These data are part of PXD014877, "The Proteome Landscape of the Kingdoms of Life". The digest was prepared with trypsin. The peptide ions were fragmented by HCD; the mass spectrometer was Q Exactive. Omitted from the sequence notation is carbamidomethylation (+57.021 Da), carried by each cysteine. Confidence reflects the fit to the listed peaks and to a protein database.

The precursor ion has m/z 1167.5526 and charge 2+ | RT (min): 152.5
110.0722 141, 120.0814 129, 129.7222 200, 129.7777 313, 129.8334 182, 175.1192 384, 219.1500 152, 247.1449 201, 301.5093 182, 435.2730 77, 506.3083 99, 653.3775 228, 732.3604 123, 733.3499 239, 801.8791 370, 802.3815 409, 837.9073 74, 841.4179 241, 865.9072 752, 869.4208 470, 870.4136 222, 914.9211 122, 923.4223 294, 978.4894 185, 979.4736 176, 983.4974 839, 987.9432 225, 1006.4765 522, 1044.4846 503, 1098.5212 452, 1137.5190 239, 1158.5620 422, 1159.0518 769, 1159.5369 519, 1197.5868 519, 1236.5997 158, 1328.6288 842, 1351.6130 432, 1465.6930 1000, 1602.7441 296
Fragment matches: {"immonium H": 110.0722, "immonium F": 120.0814, "y1": 175.1192, "a2": 219.1500, "b2": 247.1449, "y3": 435.2730, "y4": 506.3083, "y5": 653.3775, "b7": 732.3604, "y12²⁺": 733.3499, "y13²⁺": 801.8791, "y13²⁺ isotope": 802.3815, "a8": 841.4179, "y15²⁺": 865.9072, "b8": 869.4208, "y16²⁺": 923.4223, "y8": 983.4974, "y17²⁺": 987.9432, "b9": 1006.4765, "y18²⁺": 1044.4846, "y9": 1098.5212, "b10": 1137.5190, "parent-NH3²⁺": 1159.0518, "y10": 1197.5868, "y11": 1328.6288, "b12": 1351.6130, "y12": 1465.6930, "y13": 1602.7441}
Peptide call: FVLEDGAHHMVDSNEFAFIR (confident, 99%)
Mods: none
Chemical formula: C105H152N28O31S
Theoretical neutral mass: 2333.0899 Da
Bonds covered: 14 of 19
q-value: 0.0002
Protein: Elongation factor G, mitochondrial (GFM1, F1P0J0)